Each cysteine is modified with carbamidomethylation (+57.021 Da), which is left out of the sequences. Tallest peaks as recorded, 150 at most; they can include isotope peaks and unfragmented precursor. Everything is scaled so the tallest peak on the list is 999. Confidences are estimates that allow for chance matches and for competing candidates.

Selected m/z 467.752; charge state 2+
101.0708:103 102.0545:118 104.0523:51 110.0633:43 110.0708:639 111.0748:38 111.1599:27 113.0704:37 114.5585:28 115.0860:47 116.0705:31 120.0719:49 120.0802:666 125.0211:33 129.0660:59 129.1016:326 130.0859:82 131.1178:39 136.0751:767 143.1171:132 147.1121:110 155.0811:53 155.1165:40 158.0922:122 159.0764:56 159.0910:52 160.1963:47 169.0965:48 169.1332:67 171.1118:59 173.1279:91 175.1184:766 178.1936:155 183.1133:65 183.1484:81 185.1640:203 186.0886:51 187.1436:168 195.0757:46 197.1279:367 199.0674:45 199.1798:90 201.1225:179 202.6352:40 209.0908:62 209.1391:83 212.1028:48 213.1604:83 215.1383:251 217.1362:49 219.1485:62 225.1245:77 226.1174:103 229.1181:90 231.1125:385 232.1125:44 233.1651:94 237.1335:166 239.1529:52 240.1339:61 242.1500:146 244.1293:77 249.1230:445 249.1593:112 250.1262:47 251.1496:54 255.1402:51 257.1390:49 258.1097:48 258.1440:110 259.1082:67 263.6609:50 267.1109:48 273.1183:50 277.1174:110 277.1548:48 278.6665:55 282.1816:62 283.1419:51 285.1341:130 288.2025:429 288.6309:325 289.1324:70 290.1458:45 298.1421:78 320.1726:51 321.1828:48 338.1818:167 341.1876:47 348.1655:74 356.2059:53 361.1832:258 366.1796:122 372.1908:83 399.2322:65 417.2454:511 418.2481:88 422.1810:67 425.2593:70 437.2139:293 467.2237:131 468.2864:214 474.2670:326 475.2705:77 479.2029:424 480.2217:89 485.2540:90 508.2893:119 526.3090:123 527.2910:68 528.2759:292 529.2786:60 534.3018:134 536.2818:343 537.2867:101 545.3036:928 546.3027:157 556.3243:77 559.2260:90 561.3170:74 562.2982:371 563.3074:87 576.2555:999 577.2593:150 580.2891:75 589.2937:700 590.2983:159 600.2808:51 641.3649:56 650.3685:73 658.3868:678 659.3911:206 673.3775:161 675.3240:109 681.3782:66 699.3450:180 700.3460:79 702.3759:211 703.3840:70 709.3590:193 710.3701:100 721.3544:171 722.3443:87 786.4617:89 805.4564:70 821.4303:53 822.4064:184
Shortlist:
1) EFLQELR (confidence 0.98)
Formula: C42H67N11O13 | Monoisotopic mass: 933.4920 Da | Matched intensity: 28% | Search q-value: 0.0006 | Order not fixed by the main ion series: none
Interpreted peaks: 545.30 = y4; 175.12 = y1; 658.39 = y5; 120.08 = immonium F; 417.25 = y3; 249.12 = a2; 288.20 = y2; 528.28 = y4-17; 659.39 = y5 isotope; 546.30 = y4 isotope; 158.09 = y1-17; 102.05 = a1; 277.12 = b2; 101.07 = immonium Q; 418.25 = y3 isotope; 372.19 = b3-18; 805.46 = y6; 527.29 = y4-18; 259.11 = b2-18; 399.23 = y3-18; 529.28 = y4-17 isotope; 641.36 = y5-17; 321.18 = y5-17^2+; 250.13 = a2 isotope

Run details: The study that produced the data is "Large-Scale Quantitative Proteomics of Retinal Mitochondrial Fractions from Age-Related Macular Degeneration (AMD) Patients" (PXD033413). Material from Homo sapiens was analysed. Sample conditions: material: retinal pigment epithelium, organelle-enriched fraction; clinical group: early AMD (Minnesota Grading System stage 2). Cleavage enzyme: trypsin. Instrument of acquisition: Orbitrap Fusion Lumos.